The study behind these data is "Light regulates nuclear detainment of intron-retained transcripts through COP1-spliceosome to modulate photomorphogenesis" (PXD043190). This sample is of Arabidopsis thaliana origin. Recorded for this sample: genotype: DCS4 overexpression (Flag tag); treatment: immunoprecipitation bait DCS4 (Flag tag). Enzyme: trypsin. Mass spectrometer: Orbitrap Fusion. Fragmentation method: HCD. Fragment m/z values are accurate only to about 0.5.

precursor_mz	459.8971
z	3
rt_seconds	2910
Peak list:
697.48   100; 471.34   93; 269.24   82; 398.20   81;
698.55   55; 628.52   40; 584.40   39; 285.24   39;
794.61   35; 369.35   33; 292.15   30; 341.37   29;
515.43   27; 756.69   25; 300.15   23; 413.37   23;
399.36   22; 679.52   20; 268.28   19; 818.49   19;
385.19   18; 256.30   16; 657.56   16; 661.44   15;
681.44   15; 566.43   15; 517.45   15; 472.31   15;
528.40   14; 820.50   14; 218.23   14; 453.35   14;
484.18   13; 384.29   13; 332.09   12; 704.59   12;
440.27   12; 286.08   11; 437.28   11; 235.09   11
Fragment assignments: 269.24 = y2 | 341.37 = y6++ | 384.29 = y3 | 471.34 = y4 | 472.31 = y4 M+1 | 584.40 = y5 | 681.44 = y6 | 697.48 = b6 | 698.55 = b6 M+1 | 794.61 = b7
Best hit: IFHPSDPLSDLH (prob. 0.99)
Modifications: none; Molecular formula: C63H92N16O19; Calculated mass: 1376.6725 Da; Precursor error: -2.2 ppm; Explained intensity: 43%; Bond coverage: 5 of 11; Measured neutral mass: 1376.669 Da; Termini: one end was not made by the enzyme; Order not fixed by the main ion series: I1-D6, L11-H12